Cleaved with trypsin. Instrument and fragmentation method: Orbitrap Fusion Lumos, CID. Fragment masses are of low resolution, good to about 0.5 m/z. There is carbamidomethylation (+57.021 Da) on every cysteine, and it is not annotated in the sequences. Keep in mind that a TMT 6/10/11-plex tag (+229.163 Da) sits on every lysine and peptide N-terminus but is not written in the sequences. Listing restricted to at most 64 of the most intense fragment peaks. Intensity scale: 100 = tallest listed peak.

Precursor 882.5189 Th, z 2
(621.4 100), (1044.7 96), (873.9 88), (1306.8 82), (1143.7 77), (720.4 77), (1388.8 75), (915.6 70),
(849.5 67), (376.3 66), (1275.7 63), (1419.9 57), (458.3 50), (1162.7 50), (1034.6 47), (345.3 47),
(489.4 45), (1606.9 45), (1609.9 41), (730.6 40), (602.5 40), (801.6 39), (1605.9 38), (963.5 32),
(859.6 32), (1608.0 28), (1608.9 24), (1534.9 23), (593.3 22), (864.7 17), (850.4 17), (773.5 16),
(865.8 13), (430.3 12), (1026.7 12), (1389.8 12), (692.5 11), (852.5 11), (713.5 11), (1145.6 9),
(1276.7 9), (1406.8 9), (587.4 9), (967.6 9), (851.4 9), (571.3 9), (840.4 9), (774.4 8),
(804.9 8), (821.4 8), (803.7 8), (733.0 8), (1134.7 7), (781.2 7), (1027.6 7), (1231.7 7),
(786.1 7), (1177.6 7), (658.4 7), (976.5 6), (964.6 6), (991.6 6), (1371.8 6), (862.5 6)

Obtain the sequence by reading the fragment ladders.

Precursor (2+) at m/z 882.5189: neutral mass 1763.023 Da.

y series, C-terminal end first, starting from the mass of water plus a proton (19.018):
y1 376.3: +357.3 = K(+229.16)
y2 489.4: +113.1 = L/I
y3 602.5: +113.1 = L/I
y4 730.6: +128.1 = Q
y5 801.6: +71.0 = A
y6 915.6: +114.0 = N
y7 1044.7: +129.1 = E
y8 1143.7: +99.0 = V
y9 1306.8: +163.1 = Y
y10 1419.9: +113.1 = L/I
Last y ion to whole peptide (MH+): 344.1 = D with the terminal +229.16

The b ladder begins at 1.007 (a proton) and is read from the N-terminus:
b1 345.3: +344.3 = D with the terminal +229.16
b2 458.3: +113.0 = L/I
b3 621.4: +163.1 = Y
b4 720.4: +99.0 = V
b5 849.5: +129.1 = E
b6 963.5: +114.0 = N
b7 1034.6: +71.1 = A
b8 1162.7: +128.1 = Q
b9 1275.7: +113.0 = L/I
b10 1388.8: +113.1 = L/I
Remaining mass between the last b ion and MH+ - H2O: 357.2 = K(+229.16)

Assigned peptide DLYVENAQLLK, theoretical mass 1763.023 Da. The steps do not tell L from I, so the letters chosen there are not shown by the ladders.

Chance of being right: 99%
Ions assigned:
621.4,b3
1044.7,y7
873.9,parent-H2O(2+)
1306.8,y9
1143.7,y8
720.4,b4
1388.8,b10
915.6,y6
849.5,b5
376.3,y1
1275.7,b9
1419.9,y10
458.3,b2
1162.7,b8
1034.6,b7
345.3,b1
489.4,y2
730.6,y4
602.5,y3
801.6,y5
963.5,b6
593.3,a3
850.4,b5 isotope
430.3,a2
1026.7,y7-H2O
1389.8,b10 isotope
692.5,a4
713.5,y4-NH3
1145.6,b8-NH3
1276.7,b9 isotope
1134.7,a8
964.6,b6 isotope
1371.8,b10-NH3